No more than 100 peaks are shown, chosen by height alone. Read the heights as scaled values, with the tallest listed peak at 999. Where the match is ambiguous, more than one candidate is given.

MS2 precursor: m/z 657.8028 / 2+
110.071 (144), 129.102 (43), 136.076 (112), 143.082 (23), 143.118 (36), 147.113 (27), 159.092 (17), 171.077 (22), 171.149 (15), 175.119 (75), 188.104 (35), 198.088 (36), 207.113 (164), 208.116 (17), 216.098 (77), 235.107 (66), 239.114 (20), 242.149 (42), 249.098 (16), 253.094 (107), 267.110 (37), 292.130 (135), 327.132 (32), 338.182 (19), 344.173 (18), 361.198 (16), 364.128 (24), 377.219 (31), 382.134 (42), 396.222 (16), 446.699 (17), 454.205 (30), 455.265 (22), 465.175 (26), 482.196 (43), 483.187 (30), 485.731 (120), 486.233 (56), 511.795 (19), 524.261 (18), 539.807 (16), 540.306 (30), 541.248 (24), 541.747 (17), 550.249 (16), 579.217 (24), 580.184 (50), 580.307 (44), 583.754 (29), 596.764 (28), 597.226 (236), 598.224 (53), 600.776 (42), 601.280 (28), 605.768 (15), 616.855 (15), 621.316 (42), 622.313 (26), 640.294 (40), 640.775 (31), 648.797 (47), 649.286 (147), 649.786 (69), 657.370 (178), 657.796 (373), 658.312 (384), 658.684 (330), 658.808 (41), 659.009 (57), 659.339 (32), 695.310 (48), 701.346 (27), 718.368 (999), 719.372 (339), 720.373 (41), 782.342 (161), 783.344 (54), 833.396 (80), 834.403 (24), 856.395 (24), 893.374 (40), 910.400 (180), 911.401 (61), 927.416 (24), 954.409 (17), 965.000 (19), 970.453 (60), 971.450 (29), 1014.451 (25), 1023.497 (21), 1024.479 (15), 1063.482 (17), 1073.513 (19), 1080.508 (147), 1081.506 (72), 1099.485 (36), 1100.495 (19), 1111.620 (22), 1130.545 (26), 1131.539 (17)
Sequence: NTEHDPPYWR, high, 90%
PTMs: none; Molecular formula: C59H79N17O18; Calculated mass: 1313.5789 Da; Precursor mass error: +9.2 ppm; Matched intensity: 56%; Bond coverage: 9 of 9; Protein: Mannosyl-oligosaccharide glucosidase (Mogs, Q80UM7); Residues: 739-748; Measured neutral mass: 1313.591 Da
Annotation: y5 718.37, prec^2 657.80, y5+i 719.37, b5 597.23, prec-NH3^2 649.29, imm. H 110.07, y7^2 485.73, imm. Y 136.08, int. HD 253.09, y6 833.40, b2 216.10, y1 175.12, prec-NH3^2+i 649.79, y7 970.45, y7^2+i 486.23, b5+i 598.22, prec-H2O^2 648.80, b4 482.20, y4 621.32, y9^2 600.78, int. EHD 382.13, y5+2i 720.37, int. EH 267.11, b2-H2O 198.09, y8 1099.49, a2 188.10, b3-H2O 327.13, a4 454.21, int. TEHD 483.19, y7+i 971.45, y9^2+i 601.28, y5-NH3 701.35, y4+i 622.31, b4-NH3 465.18, int. EHD-H2O 364.13, b5-H2O 579.22, y6+i 834.40, y8-H2O^2 541.25, int. EH-CO 239.11, y8+i 1100.50, y3 524.26, y2-NH3 344.17, y8-H2O^2+i 541.75, imm. W 159.09, y2 361.20, int. EH-H2O 249.10, y8^2 550.25

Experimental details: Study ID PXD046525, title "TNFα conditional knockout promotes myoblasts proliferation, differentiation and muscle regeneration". The biological material was derived from Mus musculus. The sample: material: primary myoblasts; genotype: floxed control (Tnf flox); time: 2 days differentiation; extract: nuclear protein fraction. The enzyme used for digestion was trypsin. How were the spectra acquired? On Orbitrap Exploris 480, using HCD.